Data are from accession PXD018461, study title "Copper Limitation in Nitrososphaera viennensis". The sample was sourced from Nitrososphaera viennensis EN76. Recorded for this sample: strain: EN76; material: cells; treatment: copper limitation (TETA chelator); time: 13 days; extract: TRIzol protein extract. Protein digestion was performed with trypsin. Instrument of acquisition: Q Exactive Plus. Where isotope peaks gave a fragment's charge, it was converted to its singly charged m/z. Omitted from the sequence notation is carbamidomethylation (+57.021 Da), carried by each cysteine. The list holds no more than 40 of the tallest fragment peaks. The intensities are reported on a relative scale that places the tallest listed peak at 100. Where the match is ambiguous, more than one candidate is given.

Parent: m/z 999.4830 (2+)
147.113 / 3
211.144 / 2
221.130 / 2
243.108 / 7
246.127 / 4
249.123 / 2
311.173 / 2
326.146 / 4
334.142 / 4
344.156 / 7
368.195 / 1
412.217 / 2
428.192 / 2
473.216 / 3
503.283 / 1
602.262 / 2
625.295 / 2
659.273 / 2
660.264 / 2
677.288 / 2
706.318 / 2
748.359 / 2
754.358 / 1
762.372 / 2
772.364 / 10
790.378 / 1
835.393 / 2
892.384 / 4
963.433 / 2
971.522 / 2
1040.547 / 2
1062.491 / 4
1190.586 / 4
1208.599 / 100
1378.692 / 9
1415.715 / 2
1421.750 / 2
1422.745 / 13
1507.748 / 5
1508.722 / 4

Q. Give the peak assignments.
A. 147.113 (y1+ +K); 503.283 (y5+); 748.359 (y7+ +NM); 835.393 (y8+ +S); 1208.599 (y11+ +PIY); 1378.692 (y13+ +GI); 1507.748 (y14+ +E); 243.108 (b3+ +GGQ); 344.156 (b4+ +T); 677.288 (b7+ +FEG); 790.378 (b8+ +I); 1190.586 (y11-H2O+); 326.146 (b4-H2O+); 473.216 (b5-H2O+); 602.262 (b6-H2O+); 659.273 (b7-H2O+); 660.264 (b7-NH3+); 772.364 (b8-H2O+); 762.372 (a8+); 211.144 (internal IP); 221.130 (internal TF-CO); 249.123 (internal TF); 334.142 (internal FEG); 706.318 (internal PIYSNM)

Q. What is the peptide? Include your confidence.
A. GGQTFEGIPIYSNMADAVK
Confidence: 99%

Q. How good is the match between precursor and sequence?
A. Calc. m/z 999.4855, error -2.5 ppm.

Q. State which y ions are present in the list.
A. y1, y5, y7, y8, y11, y13 and y14.

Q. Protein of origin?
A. Succinyl-CoA ligase (ADP-forming) alpha subunit (sucD, A0A060HH43), residues 64 to 82.

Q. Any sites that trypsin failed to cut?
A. Missed sites: 0.